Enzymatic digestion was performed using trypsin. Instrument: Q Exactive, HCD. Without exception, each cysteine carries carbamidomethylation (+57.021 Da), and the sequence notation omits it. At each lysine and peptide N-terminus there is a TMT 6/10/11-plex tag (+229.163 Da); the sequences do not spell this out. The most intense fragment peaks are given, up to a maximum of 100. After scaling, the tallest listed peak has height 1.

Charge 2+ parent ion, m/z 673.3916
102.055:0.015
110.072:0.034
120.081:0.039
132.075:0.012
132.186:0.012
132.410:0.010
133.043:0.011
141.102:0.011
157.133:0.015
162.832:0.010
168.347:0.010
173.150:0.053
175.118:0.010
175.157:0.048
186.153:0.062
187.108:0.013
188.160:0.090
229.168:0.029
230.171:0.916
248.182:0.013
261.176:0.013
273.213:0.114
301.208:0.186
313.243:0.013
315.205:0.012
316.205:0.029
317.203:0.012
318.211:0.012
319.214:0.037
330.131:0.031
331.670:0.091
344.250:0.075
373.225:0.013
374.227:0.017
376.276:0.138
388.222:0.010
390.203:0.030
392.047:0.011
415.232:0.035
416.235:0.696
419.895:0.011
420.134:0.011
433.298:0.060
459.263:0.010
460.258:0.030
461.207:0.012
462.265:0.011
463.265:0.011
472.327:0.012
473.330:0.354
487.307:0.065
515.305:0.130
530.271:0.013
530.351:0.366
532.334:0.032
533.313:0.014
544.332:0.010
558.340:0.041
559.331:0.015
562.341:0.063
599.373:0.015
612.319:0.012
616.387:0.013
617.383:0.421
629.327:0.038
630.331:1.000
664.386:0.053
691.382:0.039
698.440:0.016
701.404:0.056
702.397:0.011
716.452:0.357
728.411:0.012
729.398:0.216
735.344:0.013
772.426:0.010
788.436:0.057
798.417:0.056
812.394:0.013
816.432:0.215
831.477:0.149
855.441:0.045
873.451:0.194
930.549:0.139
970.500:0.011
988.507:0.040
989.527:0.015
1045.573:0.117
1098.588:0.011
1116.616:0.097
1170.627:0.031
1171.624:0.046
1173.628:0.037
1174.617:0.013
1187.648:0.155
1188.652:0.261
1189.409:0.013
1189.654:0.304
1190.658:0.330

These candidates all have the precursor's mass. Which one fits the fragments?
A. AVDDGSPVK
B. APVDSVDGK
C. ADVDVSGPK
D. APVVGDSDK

Selected: C, ADVDVSGPK. b and y ion matches: 9 for A, 5 for B, 16 for C and 4 for D.

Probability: 0.99
Fragment ions: 187.108 = internal VS | 230.171 = whole tag | 273.213 = a(1) | 301.208 = b(1) | 330.131 = internal DVD | 376.276 = y(1) | 416.235 = b(2) | 473.330 = y(2) | 487.307 = a(3) | 515.305 = b(3) | 530.351 = y(3) | 599.373 = y(4)-H2O | 612.319 = b(4)-H2O | 617.383 = y(4) | 630.331 = b(4) | 664.386 = prec-H2O++ | 698.440 = y(5)-H2O | 701.404 = a(5) | 716.452 = y(5) | 729.398 = b(5) | 788.436 = a(6) | 798.417 = b(6)-H2O | 816.432 = b(6) | 831.477 = y(6) | 855.441 = b(7)-H2O | 873.451 = b(7) | 930.549 = y(7) | 970.500 = b(8) | 1045.573 = y(8)